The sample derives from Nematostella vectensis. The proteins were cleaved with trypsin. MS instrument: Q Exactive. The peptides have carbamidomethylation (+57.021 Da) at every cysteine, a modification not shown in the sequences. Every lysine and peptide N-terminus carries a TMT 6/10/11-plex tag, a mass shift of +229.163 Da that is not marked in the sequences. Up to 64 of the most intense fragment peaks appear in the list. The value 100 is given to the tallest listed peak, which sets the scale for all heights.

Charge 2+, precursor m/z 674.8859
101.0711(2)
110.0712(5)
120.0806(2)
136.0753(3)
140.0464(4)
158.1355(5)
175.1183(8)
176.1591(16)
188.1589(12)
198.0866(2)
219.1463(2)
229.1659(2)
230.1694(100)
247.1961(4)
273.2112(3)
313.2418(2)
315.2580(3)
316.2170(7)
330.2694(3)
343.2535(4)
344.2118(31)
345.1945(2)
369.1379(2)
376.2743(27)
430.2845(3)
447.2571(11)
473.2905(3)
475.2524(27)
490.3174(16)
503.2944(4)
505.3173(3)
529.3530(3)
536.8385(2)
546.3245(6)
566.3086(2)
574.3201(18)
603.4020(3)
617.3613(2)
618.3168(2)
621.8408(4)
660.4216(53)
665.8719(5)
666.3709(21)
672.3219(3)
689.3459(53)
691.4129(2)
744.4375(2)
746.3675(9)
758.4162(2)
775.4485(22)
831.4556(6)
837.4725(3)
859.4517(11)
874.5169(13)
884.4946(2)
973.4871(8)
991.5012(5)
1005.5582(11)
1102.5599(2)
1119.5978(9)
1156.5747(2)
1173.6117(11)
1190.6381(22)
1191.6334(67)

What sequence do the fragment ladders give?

Precursor: m/z 674.8859; charge: 2+; neutral mass: 1347.757 Da.

y series, read from the C-terminus, beginning at water plus a proton (19.018):
y1 376.2743: +357.2565 = K(+229.16)
y2 490.3174: +114.0431 = N
y3 603.4020: +113.0846 = L/I
y4 660.4216: +57.0196 = G
y5 775.4485: +115.0269 = D
y6 874.5169: +99.0684 = V
y7 1005.5582: +131.0413 = M
Spacing between the final y ion and MH+: 343.21 = N with the terminal +229.16

Here is the b series, read from the N-terminus and starting from a proton (1.007):
b1 344.2118: +343.2045 = N with the terminal +229.16
b2 475.2524: +131.0406 = M
b3 574.3201: +99.0677 = V
b4 689.3459: +115.0258 = D
b5 746.3675: +57.0216 = G
b6 859.4517: +113.0842 = L/I
b7 973.4871: +114.0354 = N
From the final b ion to the whole peptide (MH+ minus water): 357.27 = K(+229.16)

Peptide match NMVDGLNK; calc. mass 1347.759 Da. The mass differences alone cannot distinguish L from I.

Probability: 99%
Peak annotations:
376.27 y1+
490.32 y2+
603.40 y3+
660.42 y4+
775.45 y5+
874.52 y6+
1005.56 y7+
344.21 b1+
475.25 b2+
574.32 b3+
689.35 b4+
746.37 b5+
859.45 b6+
973.49 b7+
473.29 y2-NH3+
758.42 y5-NH3+
672.32 b4-NH3+
316.22 a1+
447.26 a2+
546.32 a3+
831.46 a6+
666.37 parent-NH3++
230.17 cleaved tag